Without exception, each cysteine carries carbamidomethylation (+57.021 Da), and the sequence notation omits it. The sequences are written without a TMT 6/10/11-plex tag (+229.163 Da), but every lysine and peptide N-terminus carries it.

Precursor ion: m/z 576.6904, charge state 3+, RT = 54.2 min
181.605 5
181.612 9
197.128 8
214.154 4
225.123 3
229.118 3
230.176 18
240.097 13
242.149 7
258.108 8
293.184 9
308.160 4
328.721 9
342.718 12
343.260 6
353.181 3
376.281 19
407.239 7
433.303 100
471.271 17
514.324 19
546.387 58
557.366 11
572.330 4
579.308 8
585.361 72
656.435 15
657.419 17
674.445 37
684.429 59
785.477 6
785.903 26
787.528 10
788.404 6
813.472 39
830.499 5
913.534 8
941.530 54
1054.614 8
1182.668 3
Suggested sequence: IGNAVEQIQLGK
Match confidence: 99%
Chemical formula: C71[13C]8H136N18[15N]2O22 | Intensity explained: 79% | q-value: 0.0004 | Protein match: 3-oxoacyl-[acyl-carrier-protein] synthase 1 (fabB, P0A953) | Position in protein: 170-181 | Taxon: Escherichia coli | Specificity: one end was not made by the enzyme | Order not fixed by the main ion series: G2-N3
Labelled peaks: 214.154 = internal QI-CO, 229.118 = internal VE, 240.097 = internal EQ-H2O, 242.149 = internal QI, 258.108 = internal EQ, 343.260 = b1, 376.281 = y1, 433.303 = y2, 514.324 = b3, 546.387 = y3, 557.366 = a4, 585.361 = b4, 656.435 = y4-H2O, 657.419 = y4-NH3, 674.445 = y4, 684.429 = b5, 785.477 = a6, 787.528 = y5, 813.472 = b6, 913.534 = a7, 941.530 = b7, 1054.614 = b8, 1182.668 = b9

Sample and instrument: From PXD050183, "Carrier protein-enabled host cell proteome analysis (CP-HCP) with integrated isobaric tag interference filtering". Organism: Escherichia coli. The enzyme used for digestion was trypsin. MS2 spectra: HCD, acquired on Orbitrap Fusion.